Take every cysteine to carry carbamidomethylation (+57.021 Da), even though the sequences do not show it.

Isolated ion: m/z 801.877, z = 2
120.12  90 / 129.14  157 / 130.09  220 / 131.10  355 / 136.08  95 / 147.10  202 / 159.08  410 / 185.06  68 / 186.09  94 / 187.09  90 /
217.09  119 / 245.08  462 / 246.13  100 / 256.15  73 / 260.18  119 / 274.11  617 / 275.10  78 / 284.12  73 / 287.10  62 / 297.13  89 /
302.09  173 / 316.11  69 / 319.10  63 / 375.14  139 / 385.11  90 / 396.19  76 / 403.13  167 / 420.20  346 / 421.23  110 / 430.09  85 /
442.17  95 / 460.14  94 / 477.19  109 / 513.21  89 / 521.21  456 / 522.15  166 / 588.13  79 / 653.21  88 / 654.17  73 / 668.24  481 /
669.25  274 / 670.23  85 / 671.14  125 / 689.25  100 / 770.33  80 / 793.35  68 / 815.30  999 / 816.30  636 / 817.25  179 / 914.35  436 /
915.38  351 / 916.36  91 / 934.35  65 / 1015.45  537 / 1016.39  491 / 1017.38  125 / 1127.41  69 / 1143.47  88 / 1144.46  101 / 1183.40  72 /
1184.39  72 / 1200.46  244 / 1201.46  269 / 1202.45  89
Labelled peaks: y1 (147.10), y2 (260.18), y3 (420.20), y4 (521.21), y5 (668.24), y6 (815.30), y7 (914.35), y8 (1015.45), y9 (1143.47), y10 (1200.46), b2 (159.08), b3 (274.11), b4 (403.13), b5 (460.14), b6 (588.13), b7 (689.25), b11 (1183.40), y1-H2O (129.14), y1-NH3 (130.09), b3-H2O (256.15), b4-H2O (385.11), b5-H2O (442.17), b7-H2O (671.14), b8-H2O (770.33), a2 (131.10), a4 (375.14), immonium F (120.12), y3 iso1 (421.23), y4 iso1 (522.15), y5 iso1 (669.25), y6 iso1 (816.30)
Proposed peptides:
1. SADEGQTVFFTCLK | confident
Modified residues: only the fixed ones | Molecular formula: C70H107N17O24S | Cleavages seen: 12 of 13 | Protein: DNA-directed RNA polymerase subunit (Polr1H, Q9VD81) | Organism: Drosophila melanogaster | Order taken from the database: S1-A2

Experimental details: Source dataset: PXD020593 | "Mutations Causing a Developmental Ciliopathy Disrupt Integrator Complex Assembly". Species listed for the study: Drosophila melanogaster and Homo sapiens. The protease used was trypsin. MS instrument: Orbitrap Fusion. Fragment masses are of low resolution, good to about 0.5 m/z.